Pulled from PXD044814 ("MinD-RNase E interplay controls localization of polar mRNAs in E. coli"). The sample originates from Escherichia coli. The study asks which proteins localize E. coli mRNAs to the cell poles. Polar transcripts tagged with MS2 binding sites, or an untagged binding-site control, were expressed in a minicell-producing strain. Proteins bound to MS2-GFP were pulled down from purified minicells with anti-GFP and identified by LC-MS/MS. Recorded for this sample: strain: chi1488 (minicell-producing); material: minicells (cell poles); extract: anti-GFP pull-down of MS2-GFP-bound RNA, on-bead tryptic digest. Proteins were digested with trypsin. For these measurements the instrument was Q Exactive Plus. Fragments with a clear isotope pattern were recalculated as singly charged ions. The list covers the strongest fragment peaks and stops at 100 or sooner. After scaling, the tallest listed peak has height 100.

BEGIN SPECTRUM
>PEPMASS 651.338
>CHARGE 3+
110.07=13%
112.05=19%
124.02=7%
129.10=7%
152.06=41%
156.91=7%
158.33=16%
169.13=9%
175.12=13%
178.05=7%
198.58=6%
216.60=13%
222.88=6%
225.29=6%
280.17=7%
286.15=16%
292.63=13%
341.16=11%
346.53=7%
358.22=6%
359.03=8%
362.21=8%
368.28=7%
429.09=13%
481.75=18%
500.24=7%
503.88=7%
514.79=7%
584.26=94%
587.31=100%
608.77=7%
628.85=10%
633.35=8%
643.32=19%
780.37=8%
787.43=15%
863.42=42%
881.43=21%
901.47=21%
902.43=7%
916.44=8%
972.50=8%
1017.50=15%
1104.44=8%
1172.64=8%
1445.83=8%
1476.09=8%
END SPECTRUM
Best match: HFQGNPVTVANSIPQAGSK, 0.99
Molecular formula: C85H134N26O27
Theoretical neutral mass: 1950.9912 Da
Explained intensity: 54%
Bonds covered: 9 of 18
Protein match: Thiol peroxidase (tpx, P0A864)
Protein positions: 6-24
Measured neutral mass: 1950.992 Da
Peptide ends: one end was not made by the enzyme
Peak labels: 110.07 = Imm-H; 129.10 = y1-H2O; 292.63 = b5++; 341.16 = b6++; 362.21 = y4; 481.75 = b9-H2O++; 584.26 = b5; 587.31 = y6; 780.37 = b7; 787.43 = y8; 863.42 = b8-H2O; 881.43 = b8; 901.47 = y9; 972.50 = y10; 1172.64 = y12